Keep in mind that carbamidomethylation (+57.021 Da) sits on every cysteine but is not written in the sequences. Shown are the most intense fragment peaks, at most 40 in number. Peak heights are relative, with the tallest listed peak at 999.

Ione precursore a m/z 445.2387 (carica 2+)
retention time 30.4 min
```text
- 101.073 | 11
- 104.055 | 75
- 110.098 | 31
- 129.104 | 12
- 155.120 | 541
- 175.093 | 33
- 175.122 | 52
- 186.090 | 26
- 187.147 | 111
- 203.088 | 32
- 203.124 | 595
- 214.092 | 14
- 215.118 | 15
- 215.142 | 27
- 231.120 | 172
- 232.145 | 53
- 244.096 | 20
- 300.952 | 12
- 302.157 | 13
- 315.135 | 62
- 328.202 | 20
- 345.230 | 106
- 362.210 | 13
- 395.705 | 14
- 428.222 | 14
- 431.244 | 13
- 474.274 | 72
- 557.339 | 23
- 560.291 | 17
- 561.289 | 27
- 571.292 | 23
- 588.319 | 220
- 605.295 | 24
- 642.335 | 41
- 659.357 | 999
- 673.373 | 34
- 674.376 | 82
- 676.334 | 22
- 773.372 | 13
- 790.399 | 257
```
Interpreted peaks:
* 175.12 = y1+
* 232.15 = y2+
* 345.23 = y3+
* 474.27 = y4+
* 588.32 = y5+
* 659.36 = y6+
* 790.40 = y7+
* 395.71 = y7++
* 231.12 = b2+
* 302.16 = b3+
* 215.12 = y2-NH3+
* 328.20 = y3-NH3+
* 571.29 = y5-NH3+
* 642.34 = y6-NH3+
* 773.37 = y7-NH3+
* 203.12 = a2+
* 175.09 = int(MA-CO)
* 186.09 = int(AN)
* 203.09 = int(MA)
* 244.10 = int(NE)
* 315.14 = int(ANE)
* 428.22 = int(ANEI)
* 104.06 = immonium M
First choice: VMANEIGR
Reliability: 99%
Modifications: none
Molecular formula: C36H64N12O12S
Calculated monoisotopic mass: 888.4487 Da
Error: +15.8 ppm
Matched intensity: 74%
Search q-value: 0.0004
Source protein: Translation initiation factor IF-2 (infB, A0A5F0MBC6)
Observed mass: 888.463 Da
Residues whose order the peaks leave open: none

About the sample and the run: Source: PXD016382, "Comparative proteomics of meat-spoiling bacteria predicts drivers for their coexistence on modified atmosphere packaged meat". The sample: material: bacterial cells; medium: meat simulation medium; time: exponential growth phase. Proteins were cut into peptides with trypsin. The mass spectrometer used was Q Exactive HF-X, with HCD as the fragmentation method.